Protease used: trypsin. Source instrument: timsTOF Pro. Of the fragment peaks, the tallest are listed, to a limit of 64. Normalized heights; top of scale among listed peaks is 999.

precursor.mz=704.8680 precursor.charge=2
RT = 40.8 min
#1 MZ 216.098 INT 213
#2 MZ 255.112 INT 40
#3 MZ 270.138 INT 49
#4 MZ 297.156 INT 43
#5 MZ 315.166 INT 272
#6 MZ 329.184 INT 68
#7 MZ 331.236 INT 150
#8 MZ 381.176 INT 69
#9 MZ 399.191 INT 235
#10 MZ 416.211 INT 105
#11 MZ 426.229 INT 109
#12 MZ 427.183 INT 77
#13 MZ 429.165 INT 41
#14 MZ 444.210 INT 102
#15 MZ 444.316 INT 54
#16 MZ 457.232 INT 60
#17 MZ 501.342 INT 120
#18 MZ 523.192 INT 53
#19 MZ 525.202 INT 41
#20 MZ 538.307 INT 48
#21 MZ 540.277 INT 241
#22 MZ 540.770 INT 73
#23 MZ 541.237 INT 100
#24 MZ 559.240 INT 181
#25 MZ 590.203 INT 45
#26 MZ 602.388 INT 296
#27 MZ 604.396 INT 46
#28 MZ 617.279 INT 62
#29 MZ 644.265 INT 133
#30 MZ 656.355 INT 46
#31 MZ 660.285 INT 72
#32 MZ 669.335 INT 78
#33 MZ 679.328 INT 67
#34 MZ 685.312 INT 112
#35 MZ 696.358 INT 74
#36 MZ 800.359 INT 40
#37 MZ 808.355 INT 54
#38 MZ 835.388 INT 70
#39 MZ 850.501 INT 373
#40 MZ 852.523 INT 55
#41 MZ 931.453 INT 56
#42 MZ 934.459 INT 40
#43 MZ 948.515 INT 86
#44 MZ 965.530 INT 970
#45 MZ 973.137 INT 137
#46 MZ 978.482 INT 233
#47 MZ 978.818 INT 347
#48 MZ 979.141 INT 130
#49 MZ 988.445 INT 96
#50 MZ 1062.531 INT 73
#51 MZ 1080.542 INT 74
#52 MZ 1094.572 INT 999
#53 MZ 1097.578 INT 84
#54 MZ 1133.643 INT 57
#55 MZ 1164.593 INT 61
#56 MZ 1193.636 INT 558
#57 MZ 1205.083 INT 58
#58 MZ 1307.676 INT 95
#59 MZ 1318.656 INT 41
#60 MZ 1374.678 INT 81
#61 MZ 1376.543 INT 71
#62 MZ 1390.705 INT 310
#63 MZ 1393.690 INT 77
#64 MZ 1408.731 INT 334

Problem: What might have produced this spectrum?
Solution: TNVEDFTTGLALK
Match confidence: 99%

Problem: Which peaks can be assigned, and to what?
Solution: 331.236 [y3], 444.316 [y4], 501.342 [y5], 602.388 [y6], 850.501 [y8], 965.530 [y9], 1094.572 [y10], 1193.636 [y11], 1307.676 [y12], 216.098 [b2], 315.166 [b3], 444.210 [b4], 559.240 [b5], 948.515 [y9-NH3], 297.156 [b3-H2O], 427.183 [b4-NH3], 416.211 [a4], 696.358 [p-NH3(2+)], 1408.731 [p]

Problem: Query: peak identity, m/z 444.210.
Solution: The annotation at m/z 444.210 is b4, which stands for the first 4 residues (TNVE), charge 1+.

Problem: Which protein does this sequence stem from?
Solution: Candidate alpha-glycosidase Glycoside hydrolase family 97 (Fjoh_3873, A5FD29), residues 62 to 74.